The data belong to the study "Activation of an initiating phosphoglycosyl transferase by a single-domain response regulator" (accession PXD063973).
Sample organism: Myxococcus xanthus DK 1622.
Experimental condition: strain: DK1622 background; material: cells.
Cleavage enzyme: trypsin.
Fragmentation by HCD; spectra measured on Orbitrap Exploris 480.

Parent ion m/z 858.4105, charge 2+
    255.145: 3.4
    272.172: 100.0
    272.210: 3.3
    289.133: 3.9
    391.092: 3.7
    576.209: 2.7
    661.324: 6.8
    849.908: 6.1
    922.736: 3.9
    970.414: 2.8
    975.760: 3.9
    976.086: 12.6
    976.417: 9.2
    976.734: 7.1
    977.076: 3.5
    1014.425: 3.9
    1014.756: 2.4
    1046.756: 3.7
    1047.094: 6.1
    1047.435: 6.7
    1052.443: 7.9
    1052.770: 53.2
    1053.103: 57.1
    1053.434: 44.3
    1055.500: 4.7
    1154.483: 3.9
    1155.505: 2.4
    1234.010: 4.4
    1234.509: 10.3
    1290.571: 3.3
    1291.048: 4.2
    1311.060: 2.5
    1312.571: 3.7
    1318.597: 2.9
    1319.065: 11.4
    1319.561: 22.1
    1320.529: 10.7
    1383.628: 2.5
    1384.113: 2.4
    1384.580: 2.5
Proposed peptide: LRDNPIC[Carbamidomethyl]ADQESAAR
Confidence: 0.60
Competing matches: another sequence or form 0.40
Observed mass: 1714.806 Da
Explained peaks: 661.324 is y6; 1055.500 is b9; 1312.571 is b11 +QE; 849.908 is parent-NH3 2+